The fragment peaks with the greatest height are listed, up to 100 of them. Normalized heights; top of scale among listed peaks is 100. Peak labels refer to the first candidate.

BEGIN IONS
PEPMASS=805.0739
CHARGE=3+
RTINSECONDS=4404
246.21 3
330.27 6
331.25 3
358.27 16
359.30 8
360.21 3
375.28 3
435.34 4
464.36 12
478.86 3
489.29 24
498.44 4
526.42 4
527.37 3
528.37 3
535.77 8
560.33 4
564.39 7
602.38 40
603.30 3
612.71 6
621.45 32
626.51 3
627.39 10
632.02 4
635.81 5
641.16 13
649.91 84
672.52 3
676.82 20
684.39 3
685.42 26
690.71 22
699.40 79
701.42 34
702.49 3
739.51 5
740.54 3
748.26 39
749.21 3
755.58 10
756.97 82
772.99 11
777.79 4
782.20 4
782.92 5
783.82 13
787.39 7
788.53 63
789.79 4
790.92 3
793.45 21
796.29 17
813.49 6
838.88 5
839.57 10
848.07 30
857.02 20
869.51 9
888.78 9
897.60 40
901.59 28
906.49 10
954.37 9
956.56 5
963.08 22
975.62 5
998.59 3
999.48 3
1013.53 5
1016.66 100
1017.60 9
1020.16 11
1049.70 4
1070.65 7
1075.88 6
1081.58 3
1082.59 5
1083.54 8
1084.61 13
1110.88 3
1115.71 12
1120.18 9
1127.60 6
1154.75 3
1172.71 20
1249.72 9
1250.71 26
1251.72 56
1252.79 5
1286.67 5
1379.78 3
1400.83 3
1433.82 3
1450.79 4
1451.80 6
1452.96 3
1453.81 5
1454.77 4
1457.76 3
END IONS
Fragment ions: 246.21: y2 +AR; 375.28: y3 +E; 489.29: y4 +N; 602.38: y5 +L; 701.42: y6 +V; 788.53: y7 +S; 901.59: y8 +L; 1016.66: y9 +D; 1115.71: y10 +V; 1172.71: y11 +G; 1286.67: y12 +N; 672.52: y13(2+) +G; 1400.83: y14 +G; 1457.76: y15 +G; 772.99: y16(2+) +S; 975.62: y19(2+) +YQN; 464.36: b2 +[+229.1629]-PH; 627.39: b3 +Y; 755.58: b4 +Q; 869.51: b5 +N; 435.34: b5(2+); 956.56: b6 +S; 478.86: b6(2+); 1013.53: b7 +G; 1070.65: b8 +G; 1127.60: b9 +G; 564.39: b9(2+); 621.45: b10(2+) +N; 649.91: b11(2+) +G; 699.40: b12(2+) +V; 756.97: b13(2+) +D; 813.49: b14(2+) +L; 857.02: b15(2+) +S; 906.49: b16(2+) +V; 963.08: b17(2+) +L; 1020.16: b18(2+) +N; 1084.61: b19(2+) +E; 1120.18: b20(2+) +A; 358.27: y3-NH3; 684.39: y6-NH3; 998.59: y9-H2O; 848.07: b15-H2O(2+); 897.60: b16-H2O(2+); 603.30: y5 iso1; 702.49: y6 iso1; 1017.60: y9 iso1
Peptide call: [+229.1629]-PHYQNSGGGNGVDLSVLNEAR (confidence 0.99)
Modifications: a TMT 6/10/11-plex tag on the N-terminus | Explained intensity: 66% | Backbone bonds with an ion: 19 of 20 | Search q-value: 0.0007 | Protein match: cGMP-inhibited 3',5'-cyclic phosphodiesterase 3B (PDE3B, Q13370) | Position in protein: 340-360 | Protein's organism: Homo sapiens

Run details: The sample was prepared from Homo sapiens. The sample: run type: fraction series; strain: Jurkat; material: cells; health: T-cell acute lymphoblastic leukemia cell line; time: 4 hours; tmt channels: vehicle (DMSO) x3, ALV1 1 µM, ALV2 1 µM; fraction: 16. Protein cleavage by trypsin. Fragmentation was carried out by CID, with Orbitrap Fusion Lumos as the instrument. Fragment masses are of low resolution, good to about 0.5 m/z.